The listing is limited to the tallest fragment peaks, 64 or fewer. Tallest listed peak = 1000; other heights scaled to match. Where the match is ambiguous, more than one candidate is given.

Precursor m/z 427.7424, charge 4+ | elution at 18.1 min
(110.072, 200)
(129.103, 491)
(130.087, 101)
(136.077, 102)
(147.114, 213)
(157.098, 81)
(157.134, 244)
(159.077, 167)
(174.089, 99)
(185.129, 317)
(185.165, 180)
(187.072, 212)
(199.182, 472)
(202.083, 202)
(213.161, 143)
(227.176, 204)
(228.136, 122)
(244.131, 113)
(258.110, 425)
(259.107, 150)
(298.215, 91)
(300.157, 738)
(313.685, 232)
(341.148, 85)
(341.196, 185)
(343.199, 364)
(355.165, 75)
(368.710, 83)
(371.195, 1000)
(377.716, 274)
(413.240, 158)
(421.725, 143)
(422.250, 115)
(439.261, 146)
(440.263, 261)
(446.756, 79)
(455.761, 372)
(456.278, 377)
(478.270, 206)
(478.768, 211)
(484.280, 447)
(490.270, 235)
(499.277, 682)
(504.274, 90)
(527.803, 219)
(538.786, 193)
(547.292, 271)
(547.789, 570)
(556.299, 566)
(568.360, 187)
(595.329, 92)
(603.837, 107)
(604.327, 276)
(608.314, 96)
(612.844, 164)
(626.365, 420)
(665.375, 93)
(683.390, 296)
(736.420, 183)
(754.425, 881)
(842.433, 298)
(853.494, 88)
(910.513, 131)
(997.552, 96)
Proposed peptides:
#1 IADALLNSGVADKVGHK, probability 99%
Error: +5.2 ppm
Matched intensity: 79%
Bond coverage: 14 of 16
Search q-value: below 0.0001
Protein match: CO dehydrogenase/acetyl-CoA synthase delta subunit, TIM barrel (DEACI_1303, A0A8S0VXF1)
Protein positions: 384-400
Taxon: Acididesulfobacillus acetoxydans
Precursor neutral mass: 1706.940 Da
Order taken from the database: I1-A2, G15-H16
Ion assignments: Imm-H at 110.072; y1-18 at 129.103; y1-17 at 130.087; y1 at 147.114; internal GV at 157.098; a2 at 157.134; internal AD-28 at 159.077; internal NS-28 at 174.089; b2 at 185.129; internal AD at 187.072; internal LL-28 at 199.182; internal NS at 202.083; internal LL at 227.176; internal LN at 228.136; internal DK at 244.131; internal ADA at 258.110; internal NSG at 259.107; internal ALL at 298.215; b3 at 300.157; y3 at 341.196; a4 at 343.199; y7-18^2+ at 368.710; b4 at 371.195; y7^2+ at 377.716; internal DALL at 413.240; y4 at 440.263; y9-18^2+ at 446.756; y9^2+ at 455.761; b5 at 484.280; y10-18^2+ at 490.270; y10^2+ at 499.277; y11-18^2+ at 547.292; y11-17^2+ at 547.789; y11^2+ at 556.299; y5 at 568.360; y12-18^2+ at 603.837; y12-17^2+ at 604.327; y12^2+ at 612.844; y6-18 at 665.375; y6 at 683.390; y7-18 at 736.420; y7 at 754.425; y8 at 853.494; y9 at 910.513; y10 at 997.552

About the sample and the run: organism=Acididesulfobacillus acetoxydans. The sample: strain: DSM 29876; material: cells; medium: anoxic basal medium with glycerol and yeast extract; time: mid-exponential phase; treatment: nitrate as electron acceptor (20 mM nitrate). The digestion used trypsin. MS2 spectra: HCD, acquired on Orbitrap Exploris 480.